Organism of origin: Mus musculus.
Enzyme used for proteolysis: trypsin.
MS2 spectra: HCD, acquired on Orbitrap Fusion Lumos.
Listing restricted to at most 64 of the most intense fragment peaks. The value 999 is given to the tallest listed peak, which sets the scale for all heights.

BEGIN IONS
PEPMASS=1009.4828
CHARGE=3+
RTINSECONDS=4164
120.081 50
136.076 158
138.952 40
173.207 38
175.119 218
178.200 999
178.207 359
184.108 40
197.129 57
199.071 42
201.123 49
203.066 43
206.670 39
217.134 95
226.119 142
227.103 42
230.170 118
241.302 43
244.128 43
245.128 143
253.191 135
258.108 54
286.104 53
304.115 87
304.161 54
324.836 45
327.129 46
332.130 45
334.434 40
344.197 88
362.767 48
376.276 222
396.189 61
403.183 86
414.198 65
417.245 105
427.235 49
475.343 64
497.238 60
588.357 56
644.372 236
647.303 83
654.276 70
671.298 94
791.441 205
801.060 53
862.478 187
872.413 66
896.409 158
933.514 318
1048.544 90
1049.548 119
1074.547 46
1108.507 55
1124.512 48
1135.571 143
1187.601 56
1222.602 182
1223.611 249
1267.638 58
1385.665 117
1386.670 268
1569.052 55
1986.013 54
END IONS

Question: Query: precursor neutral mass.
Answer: Result 3025.427 Da; calc: (m/z − 1.00728) × 3.

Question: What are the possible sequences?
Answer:
#1 LDGQQEPQPFVTSDVYSSDAAFGGILER: 99%

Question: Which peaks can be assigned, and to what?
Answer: {"y9": 933.514, "y12 isotope": 1223.611, "y6": 644.372, "y1": 175.119, "y7": 791.441, "y8": 862.478, "y12": 1222.602, "Y immonium": 136.076, "b8": 896.409, "y11": 1135.571, "y10 isotope": 1049.548, "y13": 1385.665, "y3": 417.245, "b6": 671.298, "y10": 1048.544, "internal-PFV": 344.197, "internal-TSD": 304.115, "internal-VTSD": 403.183, "internal-PFVTSD": 647.303, "b6-NH3": 654.276, "b4": 414.198, "b4-H2O": 396.189, "internal-DAA": 258.108, "y2": 304.161, "internal-TSD-H2O": 286.104, "F immonium": 120.081, "a2": 201.123}